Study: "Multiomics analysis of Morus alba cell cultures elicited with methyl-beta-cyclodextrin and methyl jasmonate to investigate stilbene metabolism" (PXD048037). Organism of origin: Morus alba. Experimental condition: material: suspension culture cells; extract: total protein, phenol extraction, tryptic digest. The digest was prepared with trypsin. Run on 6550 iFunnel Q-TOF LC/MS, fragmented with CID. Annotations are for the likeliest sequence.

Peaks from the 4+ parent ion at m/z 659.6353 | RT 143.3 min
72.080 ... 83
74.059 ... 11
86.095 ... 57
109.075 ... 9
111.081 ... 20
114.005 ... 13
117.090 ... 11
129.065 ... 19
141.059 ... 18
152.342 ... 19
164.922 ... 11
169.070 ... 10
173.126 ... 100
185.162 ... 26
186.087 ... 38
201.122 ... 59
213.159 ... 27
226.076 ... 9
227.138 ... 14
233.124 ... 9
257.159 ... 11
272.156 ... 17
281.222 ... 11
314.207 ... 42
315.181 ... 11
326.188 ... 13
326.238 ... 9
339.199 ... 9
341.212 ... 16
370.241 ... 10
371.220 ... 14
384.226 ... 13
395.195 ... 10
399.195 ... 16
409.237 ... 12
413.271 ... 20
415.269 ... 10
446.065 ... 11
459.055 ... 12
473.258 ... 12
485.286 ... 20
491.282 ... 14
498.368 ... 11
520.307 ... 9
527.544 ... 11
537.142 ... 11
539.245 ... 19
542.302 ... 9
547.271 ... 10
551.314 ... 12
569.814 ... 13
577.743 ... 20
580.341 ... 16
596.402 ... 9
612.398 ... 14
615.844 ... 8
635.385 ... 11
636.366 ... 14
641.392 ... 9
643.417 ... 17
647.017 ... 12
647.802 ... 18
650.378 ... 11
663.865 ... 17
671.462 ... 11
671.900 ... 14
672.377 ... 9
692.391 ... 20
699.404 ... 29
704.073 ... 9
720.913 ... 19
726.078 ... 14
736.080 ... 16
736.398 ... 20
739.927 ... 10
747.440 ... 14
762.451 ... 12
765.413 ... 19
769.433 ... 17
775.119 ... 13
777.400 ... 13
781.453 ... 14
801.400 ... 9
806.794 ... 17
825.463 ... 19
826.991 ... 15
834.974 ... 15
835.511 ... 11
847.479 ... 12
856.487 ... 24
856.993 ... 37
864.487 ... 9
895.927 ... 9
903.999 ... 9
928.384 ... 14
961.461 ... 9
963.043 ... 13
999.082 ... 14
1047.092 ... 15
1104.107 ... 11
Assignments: 173.13 (a2); 72.08 (V immonium); 201.12 (b2); 86.10 (L/I immonium); 314.21 (b3); 186.09 (int. GGA); 856.99 (y16(2+) isotope); 856.49 (y16(2+)); 413.27 (b4); 720.91 (y13(2+)); 825.46 (b10); 272.16 (int. GTL); 341.21 (int. VIQ); 963.04 (y19(2+)); 847.48 (y16-18(2+)); 74.06 (T immonium); 326.24 (int. ILV); 542.30 (y10-17(2+))
Proposed sequence: SILVLGGAGGVGTLVIQLAKHVFGASK[Carbamyl]
ID confidence: 25%